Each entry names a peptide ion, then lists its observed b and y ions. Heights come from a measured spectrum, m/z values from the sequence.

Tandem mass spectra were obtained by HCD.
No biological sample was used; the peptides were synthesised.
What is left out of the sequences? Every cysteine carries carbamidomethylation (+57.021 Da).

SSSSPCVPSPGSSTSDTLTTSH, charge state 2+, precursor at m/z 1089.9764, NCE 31
```
mz 156.077; i 13; annotation y1
mz 175.071; i 4; annotation b2
mz 243.109; i 8; annotation y2
mz 344.156; i 7; annotation y3
mz 349.135; i 4; annotation b4
mz 445.204; i 8; annotation y4
mz 558.288; i 4; annotation y5
mz 645.794; i 10; annotation y13^2
mz 659.336; i 15; annotation y6
mz 705.287; i 16; annotation b7
mz 737.836; i 7; annotation y15^2
mz 774.363; i 7; annotation y7
mz 861.395; i 8; annotation y8
mz 915.912; i 8; annotation y18^2
mz 1049.475; i 7; annotation y10
mz 1136.507; i 4; annotation y11
mz 1193.528; i 4; annotation y12
mz 1290.581; i 47; annotation y13
mz 1318.558; i 3; annotation b14
mz 1377.613; i 13; annotation y14
mz 1474.666; i 100; annotation y15
mz 1573.734; i 4; annotation y16
```

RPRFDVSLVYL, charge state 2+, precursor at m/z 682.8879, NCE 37
```
mz 132.102; i 17; annotation y1
mz 295.165; i 46; annotation y2
mz 336.682; i 87; annotation b5^2
mz 386.217; i 14; annotation b6^2
mz 429.733; i 71; annotation b7^2
mz 486.275; i 100; annotation b8^2
mz 535.809; i 62; annotation b9^2
mz 617.341; i 14; annotation b10^2
mz 672.358; i 13; annotation b5
mz 955.513; i 15; annotation y8
mz 971.542; i 31; annotation b8
mz 1070.611; i 17; annotation b9
mz 1208.667; i 10; annotation y10
```

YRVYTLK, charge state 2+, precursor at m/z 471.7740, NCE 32
```
mz 147.113; i 87; annotation y1
mz 260.197; i 20; annotation y2
mz 291.655; i 2; annotation b4^2
mz 320.172; i 10; annotation b2
mz 342.179; i 7; annotation b5^2
mz 361.245; i 6; annotation y3
mz 390.242; i 1; annotation y6^2
mz 419.240; i 7; annotation b3
mz 524.308; i 3; annotation y4
mz 582.303; i 28; annotation b4
mz 623.376; i 7; annotation y5
mz 683.351; i 100; annotation b5
mz 796.435; i 65; annotation b6
```

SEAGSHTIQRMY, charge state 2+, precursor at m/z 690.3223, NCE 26
```
mz 182.081; i 5; annotation y1
mz 217.082; i 24; annotation b2
mz 288.119; i 5; annotation b3
mz 313.122; i 2; annotation y2
mz 345.140; i 5; annotation b4
mz 432.173; i 4; annotation b5
mz 469.223; i 17; annotation y3
mz 474.740; i 24; annotation y7^2
mz 518.256; i 11; annotation y8^2
mz 534.265; i 34; annotation b10^2
mz 546.766; i 27; annotation y9^2
mz 569.231; i 18; annotation b6
mz 582.285; i 100; annotation y10^2
mz 597.281; i 31; annotation y4
mz 599.785; i 42; annotation b11^2
mz 646.806; i 6; annotation y11^2
mz 670.279; i 17; annotation b7
mz 710.365; i 33; annotation y5
mz 783.363; i 9; annotation b8
mz 811.413; i 53; annotation y6
mz 911.422; i 12; annotation b9
mz 948.472; i 34; annotation y7
mz 1035.504; i 10; annotation y8
mz 1067.523; i 2; annotation b10
mz 1092.526; i 19; annotation y9
mz 1163.563; i 19; annotation y10
```

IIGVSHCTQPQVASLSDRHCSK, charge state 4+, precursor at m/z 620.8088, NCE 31
```
mz 147.113; i 16; annotation y1
mz 227.175; i 17; annotation b2
mz 234.145; i 3; annotation y2
mz 284.197; i 4; annotation b3
mz 344.171; i 5; annotation y5^2
mz 394.175; i 5; annotation y3
mz 445.201; i 2; annotation y7^2
mz 495.581; i 14; annotation y13^3
mz 498.750; i 2; annotation b9^2
mz 531.234; i 3; annotation y4
mz 545.259; i 5; annotation y9^2
mz 580.777; i 13; annotation y10^2
mz 630.312; i 14; annotation y11^2
mz 670.979; i 7; annotation y17^3
mz 687.336; i 4; annotation y5
mz 699.990; i 17; annotation y18^3
mz 742.867; i 45; annotation y13^2
mz 752.020; i 100; annotation y20^3
mz 789.715; i 18; annotation y21^3
mz 806.897; i 3; annotation y14^2
mz 857.420; i 7; annotation y15^2
mz 868.435; i 4; annotation b8
mz 889.394; i 6; annotation y7
mz 937.436; i 11; annotation y16^2
mz 996.493; i 5; annotation b9
mz 1002.479; i 3; annotation y8
mz 1089.511; i 7; annotation y9
mz 1160.548; i 6; annotation y10
mz 1259.616; i 3; annotation y11
```